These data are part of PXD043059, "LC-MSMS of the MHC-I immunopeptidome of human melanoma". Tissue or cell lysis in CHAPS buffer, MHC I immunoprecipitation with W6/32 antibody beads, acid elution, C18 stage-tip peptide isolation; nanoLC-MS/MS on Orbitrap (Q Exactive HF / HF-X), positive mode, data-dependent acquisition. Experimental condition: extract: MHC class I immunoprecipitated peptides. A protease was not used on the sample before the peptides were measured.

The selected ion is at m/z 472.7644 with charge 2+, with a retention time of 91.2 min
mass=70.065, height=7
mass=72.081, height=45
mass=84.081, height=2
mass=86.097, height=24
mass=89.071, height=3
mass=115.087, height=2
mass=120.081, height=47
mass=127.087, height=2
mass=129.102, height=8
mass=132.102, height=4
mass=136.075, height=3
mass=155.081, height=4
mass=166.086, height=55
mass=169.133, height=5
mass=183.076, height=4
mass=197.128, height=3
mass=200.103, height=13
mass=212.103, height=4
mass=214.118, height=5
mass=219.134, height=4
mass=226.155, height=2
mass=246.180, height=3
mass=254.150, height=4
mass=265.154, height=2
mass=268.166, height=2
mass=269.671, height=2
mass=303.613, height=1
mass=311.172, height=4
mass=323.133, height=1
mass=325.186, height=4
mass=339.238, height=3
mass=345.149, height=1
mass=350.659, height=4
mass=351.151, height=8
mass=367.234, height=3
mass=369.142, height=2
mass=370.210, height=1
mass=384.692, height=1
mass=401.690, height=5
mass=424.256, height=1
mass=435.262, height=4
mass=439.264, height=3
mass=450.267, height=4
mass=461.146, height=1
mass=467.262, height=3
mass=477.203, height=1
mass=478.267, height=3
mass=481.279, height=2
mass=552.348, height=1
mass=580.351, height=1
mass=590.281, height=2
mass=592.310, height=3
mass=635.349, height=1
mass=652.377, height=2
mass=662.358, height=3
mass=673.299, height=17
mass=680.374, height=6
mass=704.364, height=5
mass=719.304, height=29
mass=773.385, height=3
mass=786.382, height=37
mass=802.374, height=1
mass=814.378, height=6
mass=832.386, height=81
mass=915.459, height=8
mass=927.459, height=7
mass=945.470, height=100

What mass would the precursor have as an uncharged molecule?
Mass (neutral) 943.514 Da, computed as (m/z − 1.00728) × 2.

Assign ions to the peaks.
166.086 [y1], 265.154 [y2], 478.267 [y5], 200.103 [b2], 370.210 [b4], 467.262 [b5], 680.374 [b8], 183.076 [b2-NH3], 662.358 [b8-H2O], 439.264 [a5], 652.377 [a8], 214.118 [VGG internal], 254.150 [GPV internal], 268.166 [LGP internal], 311.172 [GPVG internal], 367.234 [LGPV internal], 70.065 [immonium P], 72.081 [immonium V], 86.097 [immonium L/I], 120.081 [immonium F]

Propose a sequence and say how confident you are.
AQLGPVGGVF
Match confidence: 99%